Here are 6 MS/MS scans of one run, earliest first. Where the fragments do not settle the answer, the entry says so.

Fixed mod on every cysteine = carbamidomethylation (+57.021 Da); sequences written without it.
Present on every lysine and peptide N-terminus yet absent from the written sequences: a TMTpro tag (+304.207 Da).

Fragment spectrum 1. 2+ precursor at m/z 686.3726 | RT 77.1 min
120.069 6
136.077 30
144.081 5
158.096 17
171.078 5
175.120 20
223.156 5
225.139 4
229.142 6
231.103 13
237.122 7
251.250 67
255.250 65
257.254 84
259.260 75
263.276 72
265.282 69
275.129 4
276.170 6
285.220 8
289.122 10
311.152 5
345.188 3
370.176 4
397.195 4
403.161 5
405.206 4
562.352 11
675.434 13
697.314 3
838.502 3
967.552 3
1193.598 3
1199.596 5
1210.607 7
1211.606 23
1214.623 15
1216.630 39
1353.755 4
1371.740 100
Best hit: SGLIYEETR [85%]
Labelled peaks: 136.08 [imm. Y] | 175.12 [y1+] | 276.17 [y2+] | 397.20 [y6-NH3++] | 405.21 [y3+] | 562.35 [b3+] | 675.43 [b4+] | 697.31 [y5+] | 838.50 [b5+] | 967.55 [b6+] | 1371.74 [precursor+]

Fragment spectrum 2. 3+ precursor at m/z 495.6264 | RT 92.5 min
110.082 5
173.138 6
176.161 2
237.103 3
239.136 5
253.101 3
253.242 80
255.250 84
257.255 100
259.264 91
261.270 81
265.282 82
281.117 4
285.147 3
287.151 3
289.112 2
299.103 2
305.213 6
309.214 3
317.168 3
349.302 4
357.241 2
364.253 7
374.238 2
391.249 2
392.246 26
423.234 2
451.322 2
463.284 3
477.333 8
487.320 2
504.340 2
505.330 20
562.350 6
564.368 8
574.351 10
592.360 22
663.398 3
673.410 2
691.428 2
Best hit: SLSVMET[Dehydrated]K [60%] or SLSVME[Dehydrated]TK [20%]
Labelled peaks for the first candidate: 305.21 [whole tag] | 364.25 [a1+] | 392.25 [b1+] | 451.32 [y1+] | 477.33 [a2+] | 487.32 [b2-H2O+] | 505.33 [b2+] | 564.37 [a3+] | 574.35 [b3-H2O+] | 592.36 [b3+] | 663.40 [y3+] | 691.43 [b4+]

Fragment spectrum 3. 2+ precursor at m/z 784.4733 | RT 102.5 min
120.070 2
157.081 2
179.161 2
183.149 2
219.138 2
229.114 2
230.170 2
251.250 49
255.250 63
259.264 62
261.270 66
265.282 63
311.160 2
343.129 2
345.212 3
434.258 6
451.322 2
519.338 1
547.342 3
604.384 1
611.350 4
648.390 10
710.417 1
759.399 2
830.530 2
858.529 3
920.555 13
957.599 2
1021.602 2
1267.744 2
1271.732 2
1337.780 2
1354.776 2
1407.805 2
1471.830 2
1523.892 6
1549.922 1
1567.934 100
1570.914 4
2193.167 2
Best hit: EITPLVCK [85%]
Labelled peaks: 434.26 [b1+] | 451.32 [y1+] | 519.34 [a2+] | 547.34 [b2+] | 611.35 [y2+] | 648.39 [b3+] | 710.42 [y3+] | 830.53 [a5+] | 858.53 [b5+] | 920.56 [y5+] | 957.60 [b6+] | 1021.60 [y6+] | 1567.93 [precursor+]

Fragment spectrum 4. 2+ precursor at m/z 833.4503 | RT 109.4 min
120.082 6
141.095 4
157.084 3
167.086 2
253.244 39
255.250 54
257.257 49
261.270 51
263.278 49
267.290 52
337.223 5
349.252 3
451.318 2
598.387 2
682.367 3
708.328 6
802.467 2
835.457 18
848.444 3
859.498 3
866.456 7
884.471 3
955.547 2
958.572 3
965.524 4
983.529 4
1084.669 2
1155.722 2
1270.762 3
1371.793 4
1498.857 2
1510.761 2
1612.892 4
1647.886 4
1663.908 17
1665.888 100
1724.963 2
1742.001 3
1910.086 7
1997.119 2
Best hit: CGADVGGFFK [75%]
Labelled peaks: 120.08 [imm. F] | 451.32 [y1+] | 598.39 [y2+] | 708.33 [b4+] | 859.50 [y5+] | 958.57 [y6+] | 1665.89 [precursor+]

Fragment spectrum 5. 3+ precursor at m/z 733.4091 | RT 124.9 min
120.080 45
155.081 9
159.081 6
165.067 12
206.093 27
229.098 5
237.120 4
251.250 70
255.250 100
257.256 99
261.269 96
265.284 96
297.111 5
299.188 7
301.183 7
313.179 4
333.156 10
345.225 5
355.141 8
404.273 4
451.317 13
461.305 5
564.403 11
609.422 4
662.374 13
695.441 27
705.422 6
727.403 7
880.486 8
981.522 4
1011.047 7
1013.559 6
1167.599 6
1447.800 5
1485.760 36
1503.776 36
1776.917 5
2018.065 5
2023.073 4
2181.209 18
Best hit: VNSGAFTGEIS[Dehydrated]PGMIK [35%]
Labelled peaks: 120.08 [imm. F] | 355.14 [internal S[Dehydrated]PGM] | 451.32 [y1+] | 564.40 [y2+] | 662.37 [b4+] | 695.44 [y3+] | 727.40 [precursor-H2O+++] | 880.49 [b6+] | 981.52 [b7+] | 1167.60 [b9+] | 1447.80 [y11-H2O+] | 1485.76 [b13-H2O+] | 1503.78 [b13+] | 1776.92 [y15-H2O+]

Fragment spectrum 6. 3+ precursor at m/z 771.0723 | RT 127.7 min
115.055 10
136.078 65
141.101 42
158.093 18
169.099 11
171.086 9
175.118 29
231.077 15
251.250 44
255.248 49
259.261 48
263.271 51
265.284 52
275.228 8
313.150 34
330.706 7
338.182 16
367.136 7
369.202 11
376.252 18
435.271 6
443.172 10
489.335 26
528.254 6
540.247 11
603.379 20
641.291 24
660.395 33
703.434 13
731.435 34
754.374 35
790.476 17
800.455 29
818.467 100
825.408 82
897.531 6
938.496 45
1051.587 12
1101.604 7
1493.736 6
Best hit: AINGASPAGGCLIALTSDYR [99%]
Labelled peaks: 136.08 [imm. Y] | 141.10 [internal PA-CO] | 158.09 [y1-NH3+] | 169.10 [internal PA] | 175.12 [y1+] | 313.15 [internal GASP] | 338.18 [y2+] | 376.25 [b1+] | 443.17 [internal PAGGC] | 489.34 [b2+] | 540.25 [y4+] | 603.38 [b3+] | 641.29 [y5+] | 660.40 [b4+] | 731.44 [b5+] | 754.37 [y6+] | 790.48 [a6+] | 800.46 [b6-H2O+] | 818.47 [b6+] | 825.41 [y7+] | 938.50 [y8+] | 1051.59 [y9+] | 1493.74 [y14+]

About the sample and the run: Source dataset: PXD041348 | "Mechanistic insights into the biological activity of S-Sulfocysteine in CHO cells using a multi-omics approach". Species sampled: Cricetulus griseus. The sample: run type: fraction series; strain: CHO-K1 GS; material: cells; extract: tryptic peptides, high pH reversed-phase fraction; fraction: fraction 3. Digestion was done with trypsin. Acquisition was done on timsTOF Pro.